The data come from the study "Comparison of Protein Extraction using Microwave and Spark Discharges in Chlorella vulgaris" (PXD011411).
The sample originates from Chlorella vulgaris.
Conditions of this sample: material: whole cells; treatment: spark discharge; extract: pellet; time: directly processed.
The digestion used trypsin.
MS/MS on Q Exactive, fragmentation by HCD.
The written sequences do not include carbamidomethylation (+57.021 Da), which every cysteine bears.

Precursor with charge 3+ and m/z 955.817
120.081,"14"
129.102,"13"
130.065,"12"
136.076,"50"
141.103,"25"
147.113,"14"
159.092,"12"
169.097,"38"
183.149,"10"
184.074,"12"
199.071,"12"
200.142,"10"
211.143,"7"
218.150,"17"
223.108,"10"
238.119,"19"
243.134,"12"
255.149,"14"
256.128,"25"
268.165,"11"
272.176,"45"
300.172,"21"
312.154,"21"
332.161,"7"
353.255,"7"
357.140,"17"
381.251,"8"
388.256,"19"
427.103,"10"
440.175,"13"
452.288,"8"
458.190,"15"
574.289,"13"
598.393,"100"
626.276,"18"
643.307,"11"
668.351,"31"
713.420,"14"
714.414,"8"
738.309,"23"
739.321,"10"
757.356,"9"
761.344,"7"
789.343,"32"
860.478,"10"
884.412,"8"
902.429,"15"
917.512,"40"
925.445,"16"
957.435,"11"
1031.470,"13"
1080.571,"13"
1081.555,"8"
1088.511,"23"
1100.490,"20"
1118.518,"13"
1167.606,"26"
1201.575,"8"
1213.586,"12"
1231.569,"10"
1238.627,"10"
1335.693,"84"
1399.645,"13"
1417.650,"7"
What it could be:
1) WLPGSDTPAYLESLPASYGFDPLGLAK | firm
Modifications: none | Chemical formula: C135H197N29O40 | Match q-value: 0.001 | Residues whose order the peaks leave open: W1-L2, P3-T7, P8-A9, E12-S13, P22-L23, G24-L25
Labelled peaks:
598.393: y6
1335.693: y13
136.076: immonium Y
272.176: a2
917.512: y9
169.097: int(PA)
668.351: y13(2+)
1167.606: y11
141.103: int(PA-CO)
256.128: int(PAS)
1088.511: b10
300.172: b2
388.256: y4
238.119: int(PAS-H2O)
218.150: y2
357.140: int(PGSD)
925.445: b9
458.190: int(PGSDT)
713.420: y7
147.113: y1
120.081: immonium F
129.102: y1-H2O
1080.571: y10
574.289: int(PAYLE)
1399.645: b13-H2O
159.092: immonium W
243.134: int(LE)
268.165: int(LPG)
860.478: y8
183.149: int(LP-CO)
1238.627: y12
757.356: b7
381.251: int(PLGL)
452.288: int(PLGLA)
1201.575: b11
332.161: int(PAY)
1417.650: b13
211.143: int(LP)